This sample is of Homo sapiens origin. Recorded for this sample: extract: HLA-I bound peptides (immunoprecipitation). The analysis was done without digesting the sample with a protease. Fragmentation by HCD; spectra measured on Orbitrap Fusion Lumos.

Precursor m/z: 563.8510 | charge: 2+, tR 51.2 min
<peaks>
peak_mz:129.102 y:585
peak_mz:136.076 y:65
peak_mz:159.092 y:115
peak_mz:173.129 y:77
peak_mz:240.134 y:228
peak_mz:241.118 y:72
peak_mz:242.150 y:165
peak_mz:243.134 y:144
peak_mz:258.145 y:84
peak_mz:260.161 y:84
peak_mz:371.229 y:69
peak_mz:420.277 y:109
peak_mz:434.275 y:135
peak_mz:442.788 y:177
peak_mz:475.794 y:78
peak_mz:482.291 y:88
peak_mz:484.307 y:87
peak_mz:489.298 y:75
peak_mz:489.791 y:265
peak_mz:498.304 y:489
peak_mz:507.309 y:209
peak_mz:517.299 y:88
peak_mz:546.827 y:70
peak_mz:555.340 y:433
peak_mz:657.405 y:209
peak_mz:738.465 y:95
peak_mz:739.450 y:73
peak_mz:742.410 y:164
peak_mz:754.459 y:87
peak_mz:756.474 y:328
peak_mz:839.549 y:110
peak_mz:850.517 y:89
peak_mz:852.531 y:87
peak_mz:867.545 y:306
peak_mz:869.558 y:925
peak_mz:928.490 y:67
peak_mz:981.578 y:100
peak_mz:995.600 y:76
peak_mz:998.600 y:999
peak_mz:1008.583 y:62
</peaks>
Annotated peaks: [(260.161, "y2 +QL"), (657.405, "y5 +RQL"), (756.474, "y6 +V"), (869.558, "y7 +L"), (998.600, "y8 +E"), (258.145, "b2 +KE"), (371.229, "b3 +L"), (754.459, "b6 +VRQ"), (867.545, "b7 +L"), (434.275, "b7++"), (995.600, "b8 +Q"), (498.304, "b8++"), (242.150, "y2-H2O"), (243.134, "y2-NH3"), (739.450, "y6-NH3"), (852.531, "y7-NH3"), (981.578, "y8-NH3"), (240.134, "b2-H2O"), (241.118, "b2-NH3"), (850.517, "b7-NH3"), (489.298, "b8-H2O++"), (489.791, "b8-NH3++"), (839.549, "a7"), (555.340, "parent-NH3++")]
Ranked matches:
1. KELVRQLQL (0.99)
Formula: C50H91N15O14; Monoisotopic mass: 1125.6870 Da; Intensity explained: 72%; Bonds covered: 7 of 8; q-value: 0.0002; Protein: Leucine-rich repeat-containing protein 47 (LRRC47, Q8N1G4); Protein's organism: Homo sapiens; Precursor neutral mass: 1125.687 Da